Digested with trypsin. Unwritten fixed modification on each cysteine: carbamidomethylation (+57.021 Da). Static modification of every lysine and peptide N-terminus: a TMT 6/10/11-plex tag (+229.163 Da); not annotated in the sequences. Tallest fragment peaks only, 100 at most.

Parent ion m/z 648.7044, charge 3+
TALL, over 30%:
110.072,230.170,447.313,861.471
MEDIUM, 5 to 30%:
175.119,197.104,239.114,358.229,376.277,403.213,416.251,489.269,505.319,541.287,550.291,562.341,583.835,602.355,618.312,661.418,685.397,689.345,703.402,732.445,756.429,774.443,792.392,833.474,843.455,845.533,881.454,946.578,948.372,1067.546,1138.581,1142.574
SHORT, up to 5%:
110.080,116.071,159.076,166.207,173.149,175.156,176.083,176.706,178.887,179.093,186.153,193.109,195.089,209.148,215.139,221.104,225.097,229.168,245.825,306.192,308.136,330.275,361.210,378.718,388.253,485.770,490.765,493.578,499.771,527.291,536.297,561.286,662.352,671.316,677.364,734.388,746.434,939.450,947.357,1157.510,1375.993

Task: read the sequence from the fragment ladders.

The precursor appears at m/z 648.7044 with charge 3+; its neutral mass is 1943.091 Da.

y series, C-terminal residue first, counted from water plus a proton (19.018):
y1 376.277: +357.259 = K(+229.16)
y2 447.313: +71.036 = A
y3 562.341: +115.028 = D
y5 732.445: +170.104 = possibly A + V, or G + L/I (order not shown)
y6 845.533: +113.088 = L/I
y7 946.578: +101.045 = T
Subtracting the last y ion from MH+: 997.52 = a stretch of undetermined residues

b ladder as read from the N-terminus, with a proton (1.007) as the base:
b1 358.229: +357.222 = Q with the terminal +229.16
b2 489.269: +131.040 = M
b3 602.355: +113.086 = L/I
b4 703.402: +101.047 = T
b5 774.443: +71.041 = A
b6 861.471: +87.028 = S

Given the precursor mass, the b ion at 861.471 and the y ion at 946.578 break bonds that are 137.06 apart: H

Combined: QMLTASHTL<gap 170.104>DAK. These steps give only the mass of each gap. L = Leu or Ile.

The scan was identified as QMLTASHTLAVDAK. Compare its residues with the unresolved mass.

170.104 Da is AV, whose residues add up to 170.106.
Peptide mass: 1943.092 Da (calculated).

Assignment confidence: near certain, 99%
Assigned peaks:
imm H	110.072
int AS	159.076
int SH-CO	197.104
int LT	215.139
int HT-H2O	221.104
int SH	225.097
cleaved tag	230.170
int HT	239.114
b_1	358.229
y_1	376.277
y_2	447.313
b_2	489.269
b_7-H2O^2	490.765
b_7^2	499.771
b_8-H2O^2	541.287
b_8^2	550.291
y_3	562.341
b_3	602.355
b_4-H2O	685.397
b_4	703.402
y_5	732.445
b_5-H2O	756.429
b_5	774.443
a_6	833.474
b_6-H2O	843.455
y_6	845.533
b_6	861.471
y_7	946.578